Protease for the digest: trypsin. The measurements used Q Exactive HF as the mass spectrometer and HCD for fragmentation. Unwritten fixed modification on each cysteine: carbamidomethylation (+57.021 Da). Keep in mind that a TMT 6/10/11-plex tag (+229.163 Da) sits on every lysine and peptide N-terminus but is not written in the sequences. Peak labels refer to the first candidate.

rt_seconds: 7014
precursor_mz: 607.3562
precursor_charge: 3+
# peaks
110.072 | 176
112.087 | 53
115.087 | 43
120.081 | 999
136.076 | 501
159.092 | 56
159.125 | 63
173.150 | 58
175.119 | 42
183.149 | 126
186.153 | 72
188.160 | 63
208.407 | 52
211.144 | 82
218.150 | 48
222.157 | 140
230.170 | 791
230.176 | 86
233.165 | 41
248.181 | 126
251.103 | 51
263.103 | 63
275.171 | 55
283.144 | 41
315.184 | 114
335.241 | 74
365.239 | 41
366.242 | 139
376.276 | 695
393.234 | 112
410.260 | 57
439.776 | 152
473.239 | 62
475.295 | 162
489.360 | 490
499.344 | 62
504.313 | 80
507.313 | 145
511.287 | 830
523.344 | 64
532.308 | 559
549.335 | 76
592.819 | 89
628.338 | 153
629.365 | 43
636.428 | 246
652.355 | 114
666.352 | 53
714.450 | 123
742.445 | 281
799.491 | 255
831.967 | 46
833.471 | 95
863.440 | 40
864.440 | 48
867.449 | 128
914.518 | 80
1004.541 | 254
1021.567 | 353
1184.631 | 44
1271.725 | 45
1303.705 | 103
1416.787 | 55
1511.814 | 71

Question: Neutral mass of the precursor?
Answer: 1819.047 Da, where the mass equals 3 times (m/z − 1.00728).

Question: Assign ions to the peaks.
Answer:
376.276	y1
489.360	y2
636.428	y3
799.491	y4
914.518	y5
1271.725	y8
393.234	b1
549.335	b2
275.171	b2++
1021.567	b6
511.287	b6++
1184.631	b7
592.819	b7++
666.352	b8++
532.308	b2-NH3
629.365	b3-NH3
315.184	b3-NH3++
742.445	b4-NH3
1004.541	b6-NH3
365.239	a1
183.149	internal PL-CO
211.144	internal PL
263.103	internal FD
473.239	internal PLFD
112.087	imm(R-NH3)
120.081	imm(F)
136.076	imm(Y)
230.170	tag ion

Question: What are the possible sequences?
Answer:
1. YRPLFDYFLK - 0.99

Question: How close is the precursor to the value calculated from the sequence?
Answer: Computed m/z 607.3552, giving +1.6 ppm error.

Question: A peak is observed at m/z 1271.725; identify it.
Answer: m/z 1271.725, ion y8, the last 8 residues (PLFDYFLK), charge 1+.

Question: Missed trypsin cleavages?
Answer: None.